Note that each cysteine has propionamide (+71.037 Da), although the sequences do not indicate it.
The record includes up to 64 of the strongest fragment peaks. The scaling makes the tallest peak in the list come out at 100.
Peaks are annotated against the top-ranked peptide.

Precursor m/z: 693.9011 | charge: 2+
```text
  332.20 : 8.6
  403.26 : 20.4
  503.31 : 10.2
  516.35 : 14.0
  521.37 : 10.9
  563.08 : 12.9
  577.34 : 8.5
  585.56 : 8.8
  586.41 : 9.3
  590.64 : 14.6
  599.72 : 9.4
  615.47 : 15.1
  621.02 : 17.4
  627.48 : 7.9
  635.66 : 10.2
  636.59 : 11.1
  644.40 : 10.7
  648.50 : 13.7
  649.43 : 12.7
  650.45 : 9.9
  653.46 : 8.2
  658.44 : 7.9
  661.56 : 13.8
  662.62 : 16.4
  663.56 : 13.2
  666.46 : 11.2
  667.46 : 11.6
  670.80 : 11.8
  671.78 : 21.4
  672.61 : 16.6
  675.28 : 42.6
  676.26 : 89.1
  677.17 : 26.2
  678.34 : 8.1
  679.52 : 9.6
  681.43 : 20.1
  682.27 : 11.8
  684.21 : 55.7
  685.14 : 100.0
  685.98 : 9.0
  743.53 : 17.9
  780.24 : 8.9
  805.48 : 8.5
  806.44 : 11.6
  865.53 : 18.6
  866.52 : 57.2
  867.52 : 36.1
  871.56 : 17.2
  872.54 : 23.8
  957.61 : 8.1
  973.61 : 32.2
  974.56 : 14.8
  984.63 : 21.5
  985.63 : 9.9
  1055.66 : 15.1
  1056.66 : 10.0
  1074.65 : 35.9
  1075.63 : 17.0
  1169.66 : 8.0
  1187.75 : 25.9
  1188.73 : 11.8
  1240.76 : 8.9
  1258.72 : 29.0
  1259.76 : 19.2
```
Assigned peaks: y3 (332.20) | y4 (403.26) | y5 (516.35) | b11 2+ or y11-H2O 2+ (585.56) | y6 (615.47) | b12 2+ or y12-H2O 2+ (621.02) | b6-NH3 (627.48) | b6 (644.40) | parent-H2O 2+ (685.14) | y7 (743.53) | b8 (871.56) | y8 (872.54) | y9 (973.61) | y9 13C (974.56) | b9 (984.63) | b9 13C (985.63) | b10 (1055.66) | y10 (1074.65) | y10 13C (1075.63) | b11 (1169.66) | y11 (1187.75) | y11 13C (1188.73) | b12 (1240.76) | y12 (1258.72) | y12 13C (1259.76)
Sequences that fit:
- KALTTEQVLANAK (almost certain, 99%)
Calculated mass: 1385.7878 Da | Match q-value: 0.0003 | Protein match: Tyrosine--tRNA ligase (tyrS, Q18C40) | Observed mass: 1385.788 Da | Order not shown by the fragments: none

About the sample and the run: The sample is from Clostridioides difficile 630. Conditions of this sample: strain: 630Δerm; material: cells; extract: cytosolic protein fraction; medium: brain heart infusion (BHI) complex medium; time: late exponential phase; internal standard: 15N-labelled cells grown on 15N-CDCM. The protein sample was treated with trypsin for digestion. The fragmentation method was CID, and the measurements were made on LTQ Orbitrap Velos. Expect fragment mass errors of up to 0.5 m/z.